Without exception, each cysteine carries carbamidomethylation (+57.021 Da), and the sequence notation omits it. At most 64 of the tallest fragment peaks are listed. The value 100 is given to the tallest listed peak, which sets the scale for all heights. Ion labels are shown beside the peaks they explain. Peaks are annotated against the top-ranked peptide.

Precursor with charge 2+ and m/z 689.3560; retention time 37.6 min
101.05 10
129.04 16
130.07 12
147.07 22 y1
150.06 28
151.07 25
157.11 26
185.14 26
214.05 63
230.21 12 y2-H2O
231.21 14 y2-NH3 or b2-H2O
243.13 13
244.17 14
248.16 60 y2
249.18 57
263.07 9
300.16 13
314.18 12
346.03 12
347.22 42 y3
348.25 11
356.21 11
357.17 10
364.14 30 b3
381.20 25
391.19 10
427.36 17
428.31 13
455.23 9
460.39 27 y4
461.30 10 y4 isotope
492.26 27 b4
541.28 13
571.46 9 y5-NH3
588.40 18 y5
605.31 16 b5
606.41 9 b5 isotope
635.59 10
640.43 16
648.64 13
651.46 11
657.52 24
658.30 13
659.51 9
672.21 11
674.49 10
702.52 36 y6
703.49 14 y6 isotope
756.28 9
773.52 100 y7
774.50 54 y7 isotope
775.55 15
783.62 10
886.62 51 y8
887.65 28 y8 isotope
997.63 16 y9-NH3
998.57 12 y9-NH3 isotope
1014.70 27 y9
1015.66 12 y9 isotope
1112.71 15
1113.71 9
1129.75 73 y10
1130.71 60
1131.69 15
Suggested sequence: TM(ox)DQLANQLVTK
Estimated probability: 0.99
Modified residues: oxidation on M2
Elemental formula: C57H100N16O21S
Monoisotopic mass: 1376.6970 Da
Precursor error: +0.3 ppm
Intensity explained: 51%
Cleavages seen: 10 of 11
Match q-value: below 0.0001
From protein: Alpha-galactosidase (TGME49_254880, S8FD94)
Position in protein: 581-592
Measured neutral mass: 1376.697 Da

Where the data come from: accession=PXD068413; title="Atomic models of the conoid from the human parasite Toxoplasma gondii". The sample was sourced from Toxoplasma gondii. For digestion, trypsin was used. Instrument of acquisition: Orbitrap Eclipse. MS2 resolution: low (0.5 m/z tolerance).